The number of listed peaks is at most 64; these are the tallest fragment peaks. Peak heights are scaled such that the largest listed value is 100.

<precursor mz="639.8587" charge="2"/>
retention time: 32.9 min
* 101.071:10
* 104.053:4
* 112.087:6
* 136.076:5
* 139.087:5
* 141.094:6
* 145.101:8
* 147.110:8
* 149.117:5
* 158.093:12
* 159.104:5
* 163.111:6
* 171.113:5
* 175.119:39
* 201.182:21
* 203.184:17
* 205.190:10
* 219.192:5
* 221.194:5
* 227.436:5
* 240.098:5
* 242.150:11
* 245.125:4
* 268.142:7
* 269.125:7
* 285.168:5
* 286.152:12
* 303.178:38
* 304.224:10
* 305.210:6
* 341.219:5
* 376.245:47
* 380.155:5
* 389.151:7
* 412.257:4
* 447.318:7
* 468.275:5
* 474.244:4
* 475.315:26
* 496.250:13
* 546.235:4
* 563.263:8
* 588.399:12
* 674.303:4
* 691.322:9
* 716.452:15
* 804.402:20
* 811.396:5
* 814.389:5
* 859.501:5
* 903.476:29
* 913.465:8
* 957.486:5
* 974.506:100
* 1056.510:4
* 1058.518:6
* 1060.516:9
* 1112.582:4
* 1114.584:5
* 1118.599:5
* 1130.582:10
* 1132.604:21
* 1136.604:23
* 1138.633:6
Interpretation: [iTRAQ8plex]-AVLQMEQR (near certain)
Mods: an iTRAQ 8-plex tag on the N-terminus | Precursor error: -3.1 ppm | Explained intensity: 44% | Bonds covered: 6 of 7 | Precursor neutral mass: 1277.703 Da | Residues whose order the peaks leave open: M5-E6
Labelled peaks:
| m/z | ion |
|---|---|
| 175.119 | y1 |
| 303.178 | y2 |
| 563.263 | y4 |
| 691.322 | y5 |
| 804.402 | y6 |
| 903.476 | y7 |
| 376.245 | b1 |
| 475.315 | b2 |
| 588.399 | b3 |
| 716.452 | b4 |
| 158.093 | y1-NH3 |
| 285.168 | y2-H2O |
| 286.152 | y2-NH3 |
| 546.235 | y4-NH3 |
| 674.303 | y5-NH3 |
| 447.318 | a2 |
| 341.219 | int. VLQ |
| 389.151 | int. QME |
| 101.071 | imm Q |
| 104.053 | imm M |
| 112.087 | imm R-NH3 |
| 305.210 | cleaved tag |

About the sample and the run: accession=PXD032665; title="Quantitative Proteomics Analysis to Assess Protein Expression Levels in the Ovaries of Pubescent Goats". Taxonomy: Capra hircus. Conditions of this sample: strain: Anhui white goat; material: ovary; itraq mix: prepubertal and pubertal ovaries. The proteins had been digested by trypsin. MS used: Q Exactive HF.